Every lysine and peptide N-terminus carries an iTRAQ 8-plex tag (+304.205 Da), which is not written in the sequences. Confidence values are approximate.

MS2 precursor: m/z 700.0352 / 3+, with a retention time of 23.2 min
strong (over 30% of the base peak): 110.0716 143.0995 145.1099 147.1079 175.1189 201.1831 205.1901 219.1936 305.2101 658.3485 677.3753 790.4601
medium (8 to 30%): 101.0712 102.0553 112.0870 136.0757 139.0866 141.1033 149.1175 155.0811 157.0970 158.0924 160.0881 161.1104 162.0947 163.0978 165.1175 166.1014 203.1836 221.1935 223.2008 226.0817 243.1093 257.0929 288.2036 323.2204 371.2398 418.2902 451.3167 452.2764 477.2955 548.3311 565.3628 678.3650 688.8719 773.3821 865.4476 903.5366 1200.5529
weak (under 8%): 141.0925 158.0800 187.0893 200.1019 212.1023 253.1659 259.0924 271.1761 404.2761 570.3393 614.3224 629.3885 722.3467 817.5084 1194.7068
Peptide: FILRPGGSEDASEM(+15.99)LR
Reliability: very likely, 90%
Alternatives: nothing close
PTMs: oxidation on M14
Molecular formula: C83[13C]7H148N25[15N]O29S
Source protein: Thimet oligopeptidase (A0A3Q1GJK7)
Protein positions: 640-655
Species: Acanthochromis polyacanthus
Order not fixed by the main ion series: L3-D10, A11-M14
Identified fragments:
  175.1189 y1
  305.2101 whole tag
  658.3485 y6-CH4SO
  452.2764 b1
  565.3628 b2
  288.2036 y2
  102.0553 imm. E
  158.0924 y1-NH3
  112.0870 imm. R-NH3
  688.8719 b10^2+
  371.2398 y3-CH4SO
  271.1761 y2-NH3
  817.5084 b4-NH3
  722.3467 y6
Looks chimeric with: TAAELLQNQAQQAGGSTTLKR (4+), giving b2 477.2955, b3 548.3311, b4 677.3753, b5 790.4601, b6 903.5366, y9 1194.7068

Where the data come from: Derived from Acanthochromis polyacanthus. The sample: material: whole brain; time: juvenile, 5 weeks old; extract: protein, tryptic peptides, SCX fractionated; mixed channels: control and elevated CO2 (short-term, long-term, inter-generational) for sensitive and tolerant parental phenotypes. Cleavage enzyme: trypsin. Mass spectrometer used: Q Exactive HF.